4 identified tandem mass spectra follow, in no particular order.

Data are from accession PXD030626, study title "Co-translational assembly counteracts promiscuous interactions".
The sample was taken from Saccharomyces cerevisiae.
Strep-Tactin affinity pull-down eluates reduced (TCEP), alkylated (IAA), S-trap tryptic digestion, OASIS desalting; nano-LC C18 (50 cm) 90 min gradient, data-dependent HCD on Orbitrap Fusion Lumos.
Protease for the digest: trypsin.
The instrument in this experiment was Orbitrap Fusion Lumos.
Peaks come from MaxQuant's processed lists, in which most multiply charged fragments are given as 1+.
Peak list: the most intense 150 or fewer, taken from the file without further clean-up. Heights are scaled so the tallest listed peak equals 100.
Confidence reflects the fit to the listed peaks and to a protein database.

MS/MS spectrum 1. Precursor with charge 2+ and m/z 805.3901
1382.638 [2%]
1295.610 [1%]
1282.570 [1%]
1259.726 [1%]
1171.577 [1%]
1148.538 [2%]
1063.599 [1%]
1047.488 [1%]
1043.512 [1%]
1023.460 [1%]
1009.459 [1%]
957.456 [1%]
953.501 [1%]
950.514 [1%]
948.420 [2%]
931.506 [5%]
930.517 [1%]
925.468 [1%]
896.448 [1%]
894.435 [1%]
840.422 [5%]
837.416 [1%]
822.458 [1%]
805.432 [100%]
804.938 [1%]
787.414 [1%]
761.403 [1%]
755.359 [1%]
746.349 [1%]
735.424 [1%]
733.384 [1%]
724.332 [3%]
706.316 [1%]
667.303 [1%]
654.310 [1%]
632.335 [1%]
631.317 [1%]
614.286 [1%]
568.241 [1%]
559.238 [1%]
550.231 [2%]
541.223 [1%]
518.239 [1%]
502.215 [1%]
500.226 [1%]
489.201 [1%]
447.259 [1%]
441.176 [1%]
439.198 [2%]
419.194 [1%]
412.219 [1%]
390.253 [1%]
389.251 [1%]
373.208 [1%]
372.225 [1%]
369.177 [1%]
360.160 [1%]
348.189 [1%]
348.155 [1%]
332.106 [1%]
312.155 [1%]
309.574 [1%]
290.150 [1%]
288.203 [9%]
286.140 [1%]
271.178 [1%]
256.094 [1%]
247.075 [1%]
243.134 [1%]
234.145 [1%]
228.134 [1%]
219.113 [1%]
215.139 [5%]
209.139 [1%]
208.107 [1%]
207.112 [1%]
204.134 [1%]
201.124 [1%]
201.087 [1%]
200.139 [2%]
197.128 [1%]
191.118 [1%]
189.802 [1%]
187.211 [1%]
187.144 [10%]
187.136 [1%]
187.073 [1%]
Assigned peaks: 234.145: y2; 348.189: y3; 447.259: y4; 632.335: y6; 733.384: y7; 896.448: y8; 1043.512: y9; 219.113: b2; 290.150: b3; 419.194: b4; 191.118: a2
Shortlist:
* AFAEFFYTGQVNSK at M+1 [probable, 90%]
Molecular formula: C76H105N17O22
Species: Saccharomyces cerevisiae
Measured neutral mass: 1608.766 Da (M+1 peak)

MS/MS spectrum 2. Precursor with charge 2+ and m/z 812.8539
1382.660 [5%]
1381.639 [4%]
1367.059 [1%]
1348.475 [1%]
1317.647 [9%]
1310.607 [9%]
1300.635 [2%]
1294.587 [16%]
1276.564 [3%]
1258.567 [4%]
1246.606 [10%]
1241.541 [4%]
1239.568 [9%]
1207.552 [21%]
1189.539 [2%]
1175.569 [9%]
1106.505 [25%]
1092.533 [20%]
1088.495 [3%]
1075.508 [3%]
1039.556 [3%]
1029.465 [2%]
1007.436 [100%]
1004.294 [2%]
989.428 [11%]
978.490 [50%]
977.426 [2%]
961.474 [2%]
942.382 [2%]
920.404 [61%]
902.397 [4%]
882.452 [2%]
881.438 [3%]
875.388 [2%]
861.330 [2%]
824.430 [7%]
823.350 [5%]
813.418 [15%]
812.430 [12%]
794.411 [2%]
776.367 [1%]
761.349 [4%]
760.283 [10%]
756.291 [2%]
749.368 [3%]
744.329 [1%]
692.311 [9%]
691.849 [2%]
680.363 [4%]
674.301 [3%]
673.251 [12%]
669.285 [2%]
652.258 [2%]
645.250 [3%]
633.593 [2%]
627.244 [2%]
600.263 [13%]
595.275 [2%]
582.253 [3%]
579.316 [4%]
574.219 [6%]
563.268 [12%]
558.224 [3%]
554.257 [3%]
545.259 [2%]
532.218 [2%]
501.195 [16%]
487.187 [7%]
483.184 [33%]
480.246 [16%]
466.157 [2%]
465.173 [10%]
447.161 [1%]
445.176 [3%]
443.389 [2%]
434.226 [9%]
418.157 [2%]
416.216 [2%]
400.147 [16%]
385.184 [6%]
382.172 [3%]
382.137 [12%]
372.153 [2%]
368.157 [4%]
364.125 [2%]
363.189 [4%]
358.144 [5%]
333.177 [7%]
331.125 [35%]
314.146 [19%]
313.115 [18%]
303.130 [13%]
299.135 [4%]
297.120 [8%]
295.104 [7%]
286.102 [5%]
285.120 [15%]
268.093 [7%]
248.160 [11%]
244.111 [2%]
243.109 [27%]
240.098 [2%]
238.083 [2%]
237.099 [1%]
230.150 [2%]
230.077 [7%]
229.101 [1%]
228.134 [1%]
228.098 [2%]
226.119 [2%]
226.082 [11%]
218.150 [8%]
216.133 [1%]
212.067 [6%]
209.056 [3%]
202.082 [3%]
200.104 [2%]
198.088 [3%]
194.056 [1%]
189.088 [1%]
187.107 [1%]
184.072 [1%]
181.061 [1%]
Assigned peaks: 248.160: y2; 363.189: y3; 434.226: y4; 563.268: y5; 692.311: y6; 823.350: y7; 920.404: y8; 1007.436: y9; 1106.505: y10; 1207.552: y11; 1294.587: y12; 230.077: b2; 331.125: b3; 418.157: b4; 230.150: y2-H2O; 416.216: y4-H2O; 545.259: y5-H2O; 674.301: y6-H2O; 902.397: y8-H2O; 989.428: y9-H2O; 1088.495: y10-H2O; 1189.539: y11-H2O; 595.275: y11-H2O^2; 1276.564: y12-H2O; 212.067: b2-H2O; 313.115: b3-H2O; 400.147: b4-H2O; 501.195: b5-H2O; 600.263: b6-H2O; 202.082: a2; 303.130: a3; 187.107: int(VS); 189.088: int(TS); 229.101: int(PM); 358.144: int(PME); 445.176: int(SPME); 487.187: int(PMEE); 558.224: int(PMEEA); 673.251: int(PMEEAD)
Shortlist:
* [Formyl]-SNTSTVSPMEEADTK [probable, 90%]
Molecular formula: C64H105N17O30S
Species: Saccharomyces cerevisiae
Measured neutral mass: 1623.693 Da

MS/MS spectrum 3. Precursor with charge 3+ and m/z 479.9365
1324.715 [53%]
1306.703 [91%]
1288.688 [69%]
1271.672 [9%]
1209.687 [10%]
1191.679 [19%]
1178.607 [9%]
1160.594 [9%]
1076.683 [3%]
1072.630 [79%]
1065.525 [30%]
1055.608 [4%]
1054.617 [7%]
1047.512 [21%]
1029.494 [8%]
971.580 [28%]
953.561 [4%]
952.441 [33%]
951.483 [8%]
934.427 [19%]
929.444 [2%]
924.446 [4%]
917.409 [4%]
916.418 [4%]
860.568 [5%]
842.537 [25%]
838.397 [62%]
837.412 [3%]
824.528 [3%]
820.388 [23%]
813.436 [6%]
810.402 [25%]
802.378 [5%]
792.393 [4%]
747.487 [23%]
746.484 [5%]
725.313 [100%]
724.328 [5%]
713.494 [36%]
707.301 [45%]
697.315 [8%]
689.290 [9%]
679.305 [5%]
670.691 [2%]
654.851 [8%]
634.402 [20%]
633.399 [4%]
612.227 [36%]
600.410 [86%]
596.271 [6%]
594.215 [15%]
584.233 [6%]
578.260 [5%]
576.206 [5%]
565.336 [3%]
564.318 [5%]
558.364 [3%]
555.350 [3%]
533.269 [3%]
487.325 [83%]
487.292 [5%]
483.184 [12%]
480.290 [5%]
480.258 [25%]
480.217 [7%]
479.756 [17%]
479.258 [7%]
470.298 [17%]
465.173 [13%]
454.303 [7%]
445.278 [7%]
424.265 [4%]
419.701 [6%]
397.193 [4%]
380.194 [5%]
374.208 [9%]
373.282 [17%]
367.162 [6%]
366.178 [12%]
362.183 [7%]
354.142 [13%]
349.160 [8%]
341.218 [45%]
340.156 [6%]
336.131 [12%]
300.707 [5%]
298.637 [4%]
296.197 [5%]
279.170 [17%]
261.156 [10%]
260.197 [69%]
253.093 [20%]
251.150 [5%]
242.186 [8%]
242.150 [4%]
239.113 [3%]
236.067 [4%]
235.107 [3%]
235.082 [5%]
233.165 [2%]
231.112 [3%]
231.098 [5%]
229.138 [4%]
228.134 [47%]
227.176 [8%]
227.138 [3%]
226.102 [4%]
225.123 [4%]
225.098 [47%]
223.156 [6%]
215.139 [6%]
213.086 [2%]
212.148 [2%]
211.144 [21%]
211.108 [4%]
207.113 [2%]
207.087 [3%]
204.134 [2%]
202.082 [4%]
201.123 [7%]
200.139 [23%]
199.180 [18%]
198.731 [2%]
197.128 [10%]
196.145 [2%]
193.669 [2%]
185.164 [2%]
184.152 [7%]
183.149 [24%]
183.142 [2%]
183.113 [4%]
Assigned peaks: 260.197: y2; 373.282: y3; 487.325: y4; 600.410: y5; 300.707: y5^2; 713.494: y6; 842.537: y7; 971.580: y8; 1072.630: y9; 1209.687: y10; 1324.715: y11; 366.178: b3; 596.271: b5; 298.637: b5^2; 725.313: b6; 838.397: b7; 419.701: b7^2; 951.483: b8; 1065.525: b9; 533.269: b9^2; 1178.607: b10; 242.186: y2-H2O; 470.298: y4-NH3; 824.528: y7-H2O; 953.561: y8-H2O; 1054.617: y9-H2O; 1191.679: y10-H2O; 1306.703: y11-H2O; 211.108: b2-H2O; 578.260: b5-H2O; 707.301: b6-H2O; 820.388: b7-H2O; 1047.512: b9-H2O; 1160.594: b10-H2O; 201.123: a2; 697.315: a6; 810.402: a7; 199.180: int(LL-CO); 200.139: int(LN-CO); 213.086: int(TE-H2O); 225.098: int(N[Deamidated]H-CO); 227.176: int(LL); 228.134: int(LN); 231.098: int(TE); 239.113: int(HT); 253.093: int(N[Deamidated]H); 336.131: int(N[Deamidated]HT-H2O); 341.218: int(LLN); 354.142: int(N[Deamidated]HT); 454.303: int(LLNI); 483.184: int(N[Deamidated]HTE); 226.102: int(N[Deamidated]H-CO) 13C; 229.138: int(LN) 13C
Shortlist:
* IN[Deamidated]HTEELLNILK [probable, 95%]
Molecular formula: C64H108N16O21
Species: Saccharomyces cerevisiae
Measured neutral mass: 1436.788 Da

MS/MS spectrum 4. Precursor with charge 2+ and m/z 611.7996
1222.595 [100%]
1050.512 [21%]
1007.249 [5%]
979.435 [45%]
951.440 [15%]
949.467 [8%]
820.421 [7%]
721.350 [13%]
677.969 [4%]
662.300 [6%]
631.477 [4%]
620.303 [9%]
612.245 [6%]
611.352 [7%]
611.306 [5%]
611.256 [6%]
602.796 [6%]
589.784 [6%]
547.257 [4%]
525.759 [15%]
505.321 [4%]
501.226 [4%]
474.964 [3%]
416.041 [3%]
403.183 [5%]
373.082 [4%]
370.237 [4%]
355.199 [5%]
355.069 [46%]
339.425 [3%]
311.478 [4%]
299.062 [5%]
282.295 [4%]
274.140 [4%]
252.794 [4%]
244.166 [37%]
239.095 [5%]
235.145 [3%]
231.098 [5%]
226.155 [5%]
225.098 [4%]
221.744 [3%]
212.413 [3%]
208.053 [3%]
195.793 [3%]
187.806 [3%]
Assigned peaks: 244.166: y2; 620.303: y5; 721.350: y6; 820.421: y7; 949.467: y8; 1050.512: y9; 525.759: y9^2; 274.140: b3; 403.183: b4; 979.435: b9; 226.155: y2-H2O; 951.440: a9; 602.796: precursor-H2O^2; 1222.595: precursor
Shortlist:
* TATEVTPQEPK + a sodium ion in place of a proton (+21.982 Da) (site open) [probable, 90%]
Species: Saccharomyces cerevisiae
Measured neutral mass: 1221.585 Da